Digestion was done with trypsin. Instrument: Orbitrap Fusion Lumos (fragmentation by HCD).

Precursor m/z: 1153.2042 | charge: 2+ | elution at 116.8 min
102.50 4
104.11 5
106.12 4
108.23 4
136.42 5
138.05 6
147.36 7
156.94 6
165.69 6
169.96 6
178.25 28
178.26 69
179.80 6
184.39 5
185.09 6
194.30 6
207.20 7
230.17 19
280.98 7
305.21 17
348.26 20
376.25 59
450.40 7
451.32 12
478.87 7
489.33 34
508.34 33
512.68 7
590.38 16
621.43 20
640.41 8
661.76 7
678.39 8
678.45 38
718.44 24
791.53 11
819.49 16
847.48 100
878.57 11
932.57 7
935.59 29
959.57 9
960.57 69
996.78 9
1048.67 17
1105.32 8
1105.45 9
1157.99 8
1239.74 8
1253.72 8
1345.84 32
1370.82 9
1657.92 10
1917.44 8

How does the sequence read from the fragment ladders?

Precursor record: m/z 1153.2042 | charge 2+ | neutral mass 2304.394 Da.

y series (read from the C-terminus; start 19.018, water plus a proton):
y1 451.32: +432.30 = K(+304.21)
y2 508.34: +57.02 = G
y3 621.43: +113.09 = L/I
y4 678.45: +57.02 = G
y5 791.53: +113.08 = L/I
y6 878.57: +87.04 = S
y7 935.59: +57.02 = G
y8 1048.67: +113.08 = L/I
y(n) 1345.84: +297.17 = an unresolved gap
Difference between MH+ and the last y ion: 959.56 = an unresolved gap

b ladder, starting at 1.007 for a proton, read from the N-terminus:
b1 376.25: +375.24 = A with the terminal +304.21
b2 489.33: +113.08 = L/I
b3 590.38: +101.05 = T
b4 718.44: +128.06 = Q
b5 847.48: +129.04 = E
b6 960.57: +113.09 = L/I
b(n) 1370.82: +410.25 = an unresolved gap

What the steps support is (tmtpro)-ALTQEL[gap 297.17]LGSLGLGK(tmtpro); they leave the rest open. L = Leu or Ile.

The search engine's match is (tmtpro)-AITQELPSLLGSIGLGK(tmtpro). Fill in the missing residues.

- PSL: calculated 297.169, observed 297.17
Its calculated mass is 2304.391 Da, and the precursor gives 2304.394.

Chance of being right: 0.99
Ion assignments:
  185.09 int PS
  305.21 intact tag
  348.26 a1
  376.25 b1
  451.32 y1
  489.33 b2
  508.34 y2
  590.38 b3
  621.43 y3
  678.45 y4
  718.44 b4
  791.53 y5
  819.49 a5
  847.48 b5
  878.57 y6
  932.57 a6
  935.59 y7
  960.57 b6
  1048.67 y8
  1239.74 b9-H2O
  1345.84 y11
  1370.82 b10